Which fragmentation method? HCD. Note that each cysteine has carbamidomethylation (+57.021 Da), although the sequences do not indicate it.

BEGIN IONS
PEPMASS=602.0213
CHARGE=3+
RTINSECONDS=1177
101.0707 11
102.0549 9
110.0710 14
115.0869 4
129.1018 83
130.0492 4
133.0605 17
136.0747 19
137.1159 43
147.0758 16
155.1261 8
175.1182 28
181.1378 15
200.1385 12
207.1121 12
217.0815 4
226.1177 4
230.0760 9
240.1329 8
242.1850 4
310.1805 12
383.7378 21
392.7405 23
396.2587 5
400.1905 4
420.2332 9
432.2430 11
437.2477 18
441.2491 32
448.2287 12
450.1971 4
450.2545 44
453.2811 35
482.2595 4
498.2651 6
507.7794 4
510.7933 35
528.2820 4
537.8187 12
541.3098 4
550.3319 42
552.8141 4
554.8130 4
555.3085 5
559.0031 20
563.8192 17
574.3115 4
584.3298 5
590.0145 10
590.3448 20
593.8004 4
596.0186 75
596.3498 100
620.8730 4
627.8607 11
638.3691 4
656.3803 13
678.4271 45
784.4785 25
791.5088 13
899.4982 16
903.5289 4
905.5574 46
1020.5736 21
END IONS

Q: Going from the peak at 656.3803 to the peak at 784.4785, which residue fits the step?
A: They sit 128.0982 apart, and that matches lysine (K) (residue mass 128.0950).

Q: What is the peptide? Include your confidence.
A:
1. ENRKKKN[+0.9840]NIKLYVR (99%)

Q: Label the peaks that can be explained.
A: precursor-NH3^3 596.3498; precursor-H2O^3 596.0186; y7 905.5574; y5 678.4271; b7^2 450.2545; y4 550.3319; y7^2 453.2811; y8^2 510.7933; b7-H2O^2 441.2491; y1 175.1182; b6 784.4785; b6^2 392.7405; y8 1020.5736; b6-H2O^2 383.7378; y13^3 559.0031; immonium Y 136.0747; y3 437.2477; b9^2 563.8192; b7 899.4982; b5 656.3803; y6 791.5088; b10^2 627.8607; internal-N[+0.9840]N 230.0760; a1 102.0549; b8-H2O^2 498.2651; y6^2 396.2587; b9-NH3^2 555.3085; b4 528.2820; b3 400.1905; b9-H2O^2 554.8130; internal-IK 242.1850; b5-H2O 638.3691